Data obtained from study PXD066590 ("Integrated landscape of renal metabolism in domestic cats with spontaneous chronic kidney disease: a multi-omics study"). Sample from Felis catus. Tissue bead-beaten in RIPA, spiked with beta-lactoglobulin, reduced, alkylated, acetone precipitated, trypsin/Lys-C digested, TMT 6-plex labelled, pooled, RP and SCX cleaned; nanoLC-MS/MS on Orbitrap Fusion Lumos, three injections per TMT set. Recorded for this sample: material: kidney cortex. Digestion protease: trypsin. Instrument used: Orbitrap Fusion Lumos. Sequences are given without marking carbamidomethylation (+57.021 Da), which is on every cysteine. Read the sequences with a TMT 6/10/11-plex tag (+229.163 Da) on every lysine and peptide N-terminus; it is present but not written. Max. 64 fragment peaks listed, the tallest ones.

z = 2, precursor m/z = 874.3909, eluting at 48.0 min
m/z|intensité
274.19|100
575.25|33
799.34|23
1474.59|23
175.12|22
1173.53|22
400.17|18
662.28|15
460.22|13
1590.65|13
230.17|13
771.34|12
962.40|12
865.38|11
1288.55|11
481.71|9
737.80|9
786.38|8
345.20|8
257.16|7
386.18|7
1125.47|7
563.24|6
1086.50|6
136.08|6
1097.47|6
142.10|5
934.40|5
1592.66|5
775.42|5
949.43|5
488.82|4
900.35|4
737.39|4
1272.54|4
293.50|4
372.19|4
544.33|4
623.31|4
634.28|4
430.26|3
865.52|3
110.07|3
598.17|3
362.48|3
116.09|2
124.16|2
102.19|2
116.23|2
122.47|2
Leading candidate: DN[+0.9840]DSHYYFSDVR - almost certain
PTMs: deamidation on N2 | Formula: C74[13C]4H107N18[15N]O27 | Matched intensity: 81% | Bonds covered: 10 of 11 | Taxon: Felis catus
Fragment assignments: 274.19 -> y2, 575.25 -> b3, 799.34 -> b5, 1474.59 -> b10, 175.12 -> y1, 1173.53 -> y9, 662.28 -> b4, 460.22 -> b2, 230.17 -> intact tag, 771.34 -> a5, 962.40 -> b6, 865.38 -> p-H2O(2+), 1288.55 -> y10, 481.71 -> b6(2+), 737.80 -> b10(2+), 786.38 -> y6, 345.20 -> b1, 257.16 -> y2-NH3, 1125.47 -> b7, 563.24 -> b7(2+), 1086.50 -> y8, 136.08 -> imm Y, 1097.47 -> a7, 934.40 -> a6, 949.43 -> y7, 1272.54 -> b8, 372.19 -> y3-NH3, 623.31 -> y5, 634.28 -> a4, 110.07 -> imm H